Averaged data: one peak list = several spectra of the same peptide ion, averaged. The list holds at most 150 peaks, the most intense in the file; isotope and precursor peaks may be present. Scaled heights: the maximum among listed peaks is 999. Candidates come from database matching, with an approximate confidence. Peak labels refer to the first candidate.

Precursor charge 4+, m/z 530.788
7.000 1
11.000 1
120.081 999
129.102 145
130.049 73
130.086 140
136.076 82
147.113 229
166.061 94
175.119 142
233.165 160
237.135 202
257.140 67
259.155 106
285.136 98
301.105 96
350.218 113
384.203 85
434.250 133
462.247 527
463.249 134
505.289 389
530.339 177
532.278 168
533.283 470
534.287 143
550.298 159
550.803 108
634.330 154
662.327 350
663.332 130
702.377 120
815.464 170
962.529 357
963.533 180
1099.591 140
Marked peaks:
ion	m/z
y1 +K	147.113
y6	702.377
y7 +L	815.464
y8 +F	962.529
y9 +H	1099.591
y9²⁺	550.298
b4	462.247
b5 +A	533.283
b6 +E	662.327
y1-H2O	129.102
y1-NH3	130.086
a4	434.250
a5	505.289
a6	634.330
int. VH	237.135
int. HF-CO	257.140
int. HF	285.136
int. IVH	350.218
int. VHF	384.203
F immonium	120.081
b4 M+1	463.249
b5 M+1	534.287
y9²⁺ M+1	550.803
b6 M+1	663.332
y8 M+1	963.533
Rank 1: RFTGAEFIVHFLEQQGIK, fairly confident
Chemical formula: C99H150N26O26
Explained intensity: 84%
Bond coverage: 8 of 17
Source protein: Acetolactate synthase isozyme 1 large subunit (ilvB, P08142)
Order taken from the database: R1-G4, F7-V9, E13-I17

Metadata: Source species: Escherichia coli. The technique used to fragment the peptides was HCD.